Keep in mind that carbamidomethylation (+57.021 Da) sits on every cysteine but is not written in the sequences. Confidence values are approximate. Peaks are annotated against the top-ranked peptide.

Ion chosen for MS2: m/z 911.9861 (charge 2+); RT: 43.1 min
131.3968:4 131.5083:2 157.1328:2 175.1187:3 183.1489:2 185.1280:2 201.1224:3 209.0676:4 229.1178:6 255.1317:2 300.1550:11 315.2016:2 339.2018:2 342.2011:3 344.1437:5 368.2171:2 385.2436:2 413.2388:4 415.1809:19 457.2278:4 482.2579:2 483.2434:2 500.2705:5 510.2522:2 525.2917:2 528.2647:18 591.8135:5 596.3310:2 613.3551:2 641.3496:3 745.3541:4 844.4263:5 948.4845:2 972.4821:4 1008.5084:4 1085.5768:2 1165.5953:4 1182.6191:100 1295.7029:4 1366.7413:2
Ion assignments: 175.1187 = y1 +R | 745.3541 = y6 | 844.4263 = y7 +V | 972.4821 = y8 +Q | 1085.5768 = y9 +L | 1182.6191 = y10 +P | 591.8135 = y10^2 | 1295.7029 = y11 +I | 1366.7413 = y12 +A | 229.1178 = b2 +LD | 342.2011 = b3 +L | 457.2278 = b4 +D | 528.2647 = b5 +A | 641.3496 = b6 +I | 1165.5953 = y10-17 | 510.2522 = b5-18 | 201.1224 = a2 | 500.2705 = a5 | 613.3551 = a6 | 157.1328 = int(AI-28) | 185.1280 = int(AI) | 300.1550 = int(LDA) | 339.2018 = int(PLQ) | 344.1437 = int(DLD) | 413.2388 = int(LDAI) | 415.1809 = int(DLDA)
Sequences that fit:
1. LDLDAIPLQVQQQADR: confident
Precursor error: -0.5 ppm; Explained intensity: 87%; Cleavages seen: 10 of 15; From protein: LsmAD domain-containing protein (TGGT1_231440, S7WJ46); Location: 232-247; Protein's organism: Toxoplasma gondii; Residues whose order the peaks leave open: L1-D2, Q11-D15

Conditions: The sample comes from Toxoplasma gondii GT1. Conditions of this sample: material: tachyzoites. The peptides come from proteins digested with trypsin. Mass spectrometer: Q Exactive.